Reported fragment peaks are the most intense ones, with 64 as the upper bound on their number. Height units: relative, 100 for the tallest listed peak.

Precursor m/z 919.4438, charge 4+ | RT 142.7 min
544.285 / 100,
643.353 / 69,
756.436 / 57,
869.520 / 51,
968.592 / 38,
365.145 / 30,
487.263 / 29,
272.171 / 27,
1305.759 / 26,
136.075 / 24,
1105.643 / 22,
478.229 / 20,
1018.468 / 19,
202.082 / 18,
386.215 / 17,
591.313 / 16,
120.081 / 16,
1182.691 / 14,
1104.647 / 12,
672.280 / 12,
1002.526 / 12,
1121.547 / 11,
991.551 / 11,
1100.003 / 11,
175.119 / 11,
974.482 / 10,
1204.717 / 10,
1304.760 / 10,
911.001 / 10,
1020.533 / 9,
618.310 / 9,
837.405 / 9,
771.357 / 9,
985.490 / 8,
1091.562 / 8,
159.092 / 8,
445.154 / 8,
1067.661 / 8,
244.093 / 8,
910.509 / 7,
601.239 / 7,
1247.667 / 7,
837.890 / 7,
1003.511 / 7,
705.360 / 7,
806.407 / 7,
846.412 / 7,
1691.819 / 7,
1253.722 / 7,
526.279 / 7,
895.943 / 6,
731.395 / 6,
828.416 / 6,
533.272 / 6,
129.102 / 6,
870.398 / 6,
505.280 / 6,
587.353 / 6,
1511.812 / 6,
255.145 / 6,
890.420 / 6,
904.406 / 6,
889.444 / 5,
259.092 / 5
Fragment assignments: {"618.310": "y5", "731.395": "y6", "974.482": "y8", "1121.547": "y9", "904.406": "b15²⁺", "1018.468": "b17²⁺", "1100.003": "b18²⁺", "771.357": "b19³⁺", "129.102": "y1-H2O", "120.081": "imm(F)", "136.075": "imm(Y)"}
Best hit: IHHELNQFC(triox)SAHTLQEVYIELFDQIDENLK [speculative]

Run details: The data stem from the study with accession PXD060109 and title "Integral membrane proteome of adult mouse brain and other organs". The biological source of the sample is Mus musculus. Proteolytic enzyme: trypsin.